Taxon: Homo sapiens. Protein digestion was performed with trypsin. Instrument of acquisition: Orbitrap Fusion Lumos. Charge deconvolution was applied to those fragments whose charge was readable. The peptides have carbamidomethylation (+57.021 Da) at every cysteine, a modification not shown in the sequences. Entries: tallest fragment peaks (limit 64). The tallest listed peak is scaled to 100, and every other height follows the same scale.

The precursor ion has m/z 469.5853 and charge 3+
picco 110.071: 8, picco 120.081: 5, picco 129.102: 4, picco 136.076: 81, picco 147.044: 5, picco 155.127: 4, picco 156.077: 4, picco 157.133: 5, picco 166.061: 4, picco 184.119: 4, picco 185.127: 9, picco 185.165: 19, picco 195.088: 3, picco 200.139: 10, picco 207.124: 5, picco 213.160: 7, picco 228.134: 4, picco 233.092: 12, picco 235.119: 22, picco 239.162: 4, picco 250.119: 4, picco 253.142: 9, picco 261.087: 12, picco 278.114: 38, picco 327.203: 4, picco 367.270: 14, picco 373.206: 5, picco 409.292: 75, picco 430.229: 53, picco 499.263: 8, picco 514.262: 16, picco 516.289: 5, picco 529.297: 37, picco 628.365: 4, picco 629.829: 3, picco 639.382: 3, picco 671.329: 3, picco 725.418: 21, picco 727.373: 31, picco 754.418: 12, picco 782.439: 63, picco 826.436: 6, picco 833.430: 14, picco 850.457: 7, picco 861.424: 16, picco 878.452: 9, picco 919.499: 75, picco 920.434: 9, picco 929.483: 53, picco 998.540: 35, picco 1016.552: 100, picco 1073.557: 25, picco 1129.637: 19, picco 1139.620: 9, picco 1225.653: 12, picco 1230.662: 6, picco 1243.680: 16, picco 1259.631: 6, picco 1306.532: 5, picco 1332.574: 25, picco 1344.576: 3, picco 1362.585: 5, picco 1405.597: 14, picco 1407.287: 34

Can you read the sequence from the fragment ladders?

Converting the precursor at m/z 469.5853 (3+) to neutral mass gives 1405.734 Da.

Starting from water plus a proton (19.018), the y series reads from the C-terminus:
y1 185.127: +166.109 = R(+10.01)
y3 373.206: +188.079 = a mass that would fit G + M, or S + T
y4 430.229: +57.023 = G
y5 529.297: +99.068 = V
y6 628.365: +99.068 = V
y7 725.418: +97.053 = P
y8 782.439: +57.021 = G
y9 919.499: +137.060 = H
y10 1016.552: +97.053 = P
y11 1129.637: +113.085 = L/I
y12 1243.680: +114.043 = N
From the final y ion to the full peptide (MH+): 163.06 = Y

Start at 1.007 (a proton) and follow the b series from the N-terminus:
b2 278.114: +277.107 = a mass that would fit N + Y
b? 878.452: +600.338 = a stretch that the mass alone does not identify

Reading, N- to C-terminus: YNLPHGPVVG<gap 188.079>R(+10.01) (unresolved stretches are given as masses). L stands for leucine or isoleucine, which have the same mass.

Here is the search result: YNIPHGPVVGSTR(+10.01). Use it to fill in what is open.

ST accounts for the 188.079 gap (calc. 188.080).
Whole peptide: calculated 1405.734 Da, measured 1405.734.

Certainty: 99%
Interpreted peaks:
| m/z | ion |
|---|---|
| 185.127 | y1 |
| 373.206 | y3 |
| 430.229 | y4 |
| 529.297 | y5 |
| 628.365 | y6 |
| 725.418 | y7 |
| 782.439 | y8 |
| 919.499 | y9 |
| 1016.552 | y10 |
| 1129.637 | y11 |
| 1243.680 | y12 |
| 278.114 | b2 |
| 878.452 | b8 |
| 998.540 | y10-18 |
| 261.087 | b2-17 |
| 861.424 | b8-17 |
| 250.119 | a2 |
| 850.457 | a8 |
| 195.088 | internal HG |
| 200.139 | internal NI-28 |
| 207.124 | internal PH-28 |
| 228.134 | internal NI |
| 235.119 | internal PH |
| 110.071 | imm H |
| 136.076 | imm Y |